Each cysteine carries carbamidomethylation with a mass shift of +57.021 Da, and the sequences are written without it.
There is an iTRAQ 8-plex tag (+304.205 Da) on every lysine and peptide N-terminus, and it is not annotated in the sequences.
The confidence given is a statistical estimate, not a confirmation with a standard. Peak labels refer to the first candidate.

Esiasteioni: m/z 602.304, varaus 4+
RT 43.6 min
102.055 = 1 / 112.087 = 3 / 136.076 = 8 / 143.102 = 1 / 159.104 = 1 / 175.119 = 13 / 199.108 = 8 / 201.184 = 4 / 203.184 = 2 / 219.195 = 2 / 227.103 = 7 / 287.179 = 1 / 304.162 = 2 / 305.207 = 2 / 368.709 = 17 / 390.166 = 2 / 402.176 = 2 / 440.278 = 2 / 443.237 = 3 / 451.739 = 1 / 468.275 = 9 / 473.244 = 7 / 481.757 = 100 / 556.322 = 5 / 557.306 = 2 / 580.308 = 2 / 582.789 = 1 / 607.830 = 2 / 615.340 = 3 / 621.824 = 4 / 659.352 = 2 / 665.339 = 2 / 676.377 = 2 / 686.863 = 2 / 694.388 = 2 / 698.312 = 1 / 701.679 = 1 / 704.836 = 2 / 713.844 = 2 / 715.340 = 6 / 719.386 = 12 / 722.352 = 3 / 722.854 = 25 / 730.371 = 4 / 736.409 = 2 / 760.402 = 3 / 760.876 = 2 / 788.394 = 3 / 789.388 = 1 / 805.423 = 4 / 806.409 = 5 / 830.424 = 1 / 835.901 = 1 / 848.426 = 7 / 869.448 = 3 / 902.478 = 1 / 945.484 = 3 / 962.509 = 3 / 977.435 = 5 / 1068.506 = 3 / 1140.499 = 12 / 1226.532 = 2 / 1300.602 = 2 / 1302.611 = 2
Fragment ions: y1 175.12; y2 304.16; y4++ 287.18; y5 736.41; y5++ 368.71; y7 962.51; y7++ 481.76; y9++ 582.79; y12++ 760.88; b1 468.28; b2 615.34; b3 730.37; b6++ 557.31; b7++ 621.82; b8++ 665.34; b9++ 722.85; b11++ 835.90; b14+++ 701.68; y3-NH3 443.24; y4-NH3 556.32; y5-NH3 719.39; y6-NH3 848.43; y7-NH3 945.48; y7-NH3++ 473.24; b4-NH3 869.45; b9-H2O++ 713.84; a1 440.28; PE-CO internal 199.11; PE internal 227.10; PEY internal 390.17; PEYLR internal 659.35; PEYLRE internal 788.39; imm. E 102.06; imm. R-NH3 112.09; imm. Y 136.08; PEYLRE internal iso1 789.39
Best match: YFDRINESDPEYLRER
Probability correct: 0.99
Formula: C99[13C]7H160N29[15N]O34; Monoisotopic mass: 2405.1918 Da; Explained intensity: 78%; Bond coverage: 12 of 15; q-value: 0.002; Source protein: Gamma-adducin (Add3, Q62847); Protein positions: 24-39; Measured neutral mass: 2405.187 Da; Order not shown by the fragments: I5-N6, P10-E11, L13-R14

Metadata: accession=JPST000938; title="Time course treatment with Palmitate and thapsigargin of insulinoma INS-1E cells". Sample origin: Rattus rattus. Conditions of this sample: material: INS-1E insulinoma cells; strain: INS-1E. Proteins were cut into peptides with trypsin. How were the spectra acquired? On LTQ Orbitrap Velos, using HCD.